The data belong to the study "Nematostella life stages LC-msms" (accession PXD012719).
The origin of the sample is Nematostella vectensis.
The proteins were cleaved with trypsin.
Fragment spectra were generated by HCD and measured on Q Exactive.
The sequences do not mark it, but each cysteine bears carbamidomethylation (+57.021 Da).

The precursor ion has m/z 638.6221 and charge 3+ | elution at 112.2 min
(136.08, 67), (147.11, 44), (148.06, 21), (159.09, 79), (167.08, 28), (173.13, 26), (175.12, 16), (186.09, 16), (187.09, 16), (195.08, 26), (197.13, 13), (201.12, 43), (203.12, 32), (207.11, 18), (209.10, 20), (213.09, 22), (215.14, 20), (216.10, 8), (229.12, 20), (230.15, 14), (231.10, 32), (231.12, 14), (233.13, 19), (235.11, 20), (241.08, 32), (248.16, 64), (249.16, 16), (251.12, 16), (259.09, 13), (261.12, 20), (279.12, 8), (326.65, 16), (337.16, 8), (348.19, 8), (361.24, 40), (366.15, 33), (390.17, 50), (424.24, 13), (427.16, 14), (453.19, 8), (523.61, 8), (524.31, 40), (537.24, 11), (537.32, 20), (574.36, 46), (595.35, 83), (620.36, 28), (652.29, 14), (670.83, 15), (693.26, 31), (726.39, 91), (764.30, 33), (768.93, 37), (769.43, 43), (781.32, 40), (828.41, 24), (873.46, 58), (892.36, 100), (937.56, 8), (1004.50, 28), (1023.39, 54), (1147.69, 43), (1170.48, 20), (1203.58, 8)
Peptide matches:
* EEWEHAQMFMAYLTK 99%
Mods: none | Molecular formula: C87H124N20O25S2 | Monoisotopic mass: 1912.8488 Da | Intensity explained: 60% | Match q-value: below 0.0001 | Source protein: Ferritin (NEMVEDRAFT_v1g123261, A7SM22) | Protein positions: 49-63 | Order not fixed by the main ion series: W3-E4, A6-Q7
Assignments: [(892.36, "b7-H2O"), (726.39, "y6"), (595.35, "y5"), (159.09, "imm. W"), (136.08, "imm. Y"), (248.16, "y2"), (873.46, "y7"), (1023.39, "b8-H2O"), (147.11, "y1"), (361.24, "y3"), (524.31, "y4"), (366.15, "int(MAY)"), (764.30, "b6-H2O"), (231.10, "a2"), (241.08, "b2-H2O"), (693.26, "b5-H2O"), (1004.50, "y8"), (235.11, "int(AY)"), (209.10, "int(HA)"), (215.14, "int(LT)"), (1170.48, "b9-H2O"), (207.11, "int(AY-CO)"), (251.12, "int(MF-CO)"), (670.83, "y11++"), (427.16, "b3-H2O"), (230.15, "y2-H2O"), (259.09, "b2"), (197.13, "int(LT-H2O)"), (1203.58, "y10"), (453.19, "int(WEH)"), (348.19, "int(AYL)"), (337.16, "int(HAQ)"), (279.12, "int(MF)")]